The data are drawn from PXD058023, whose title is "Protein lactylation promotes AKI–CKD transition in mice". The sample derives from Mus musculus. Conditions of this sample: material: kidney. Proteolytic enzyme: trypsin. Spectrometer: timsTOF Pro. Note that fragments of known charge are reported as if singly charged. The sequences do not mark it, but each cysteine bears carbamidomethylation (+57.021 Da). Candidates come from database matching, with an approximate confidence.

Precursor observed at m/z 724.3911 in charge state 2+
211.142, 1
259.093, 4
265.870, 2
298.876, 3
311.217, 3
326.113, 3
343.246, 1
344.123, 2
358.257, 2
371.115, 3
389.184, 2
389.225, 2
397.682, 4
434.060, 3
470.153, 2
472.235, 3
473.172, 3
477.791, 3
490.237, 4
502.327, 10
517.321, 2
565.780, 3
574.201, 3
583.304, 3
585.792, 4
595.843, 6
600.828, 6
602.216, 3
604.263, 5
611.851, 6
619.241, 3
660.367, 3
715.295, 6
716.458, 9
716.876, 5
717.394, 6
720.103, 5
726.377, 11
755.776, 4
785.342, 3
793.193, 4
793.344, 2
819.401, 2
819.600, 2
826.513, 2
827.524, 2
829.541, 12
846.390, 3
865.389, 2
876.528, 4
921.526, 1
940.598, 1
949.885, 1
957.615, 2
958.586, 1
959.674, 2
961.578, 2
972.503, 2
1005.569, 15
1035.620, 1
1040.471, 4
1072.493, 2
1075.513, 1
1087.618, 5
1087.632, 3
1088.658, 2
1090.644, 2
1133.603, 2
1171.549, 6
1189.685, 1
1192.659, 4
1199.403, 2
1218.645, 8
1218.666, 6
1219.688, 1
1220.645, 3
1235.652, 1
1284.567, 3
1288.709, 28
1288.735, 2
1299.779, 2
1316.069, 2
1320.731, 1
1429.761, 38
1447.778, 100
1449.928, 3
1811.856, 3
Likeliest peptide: QTMEELK(hib)ELLK (confidence 0.90)
Error: +2.5 ppm
Explained intensity: 40%
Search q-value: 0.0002
Protein: Hepatocyte growth factor-regulated tyrosine kinase substrate (Hgs, Q99LI8)
Protein positions: 87-97
Taxon: Mus musculus
Observed mass: 1446.768 Da
Residues whose order the peaks leave open: L9-K11
Ions assigned:
344.123,b3-NH3
473.172,b4-NH3
502.327,y4
585.792,b9-H2O²⁺
600.828,y9-H2O²⁺
602.216,b5-NH3
619.241,b5
660.367,y10²⁺
715.295,b6-NH3
716.458,y5
829.541,y6
958.586,y7
1075.513,b8
1087.618,y8
1171.549,b9-NH3
1218.666,y9
1447.778,precursor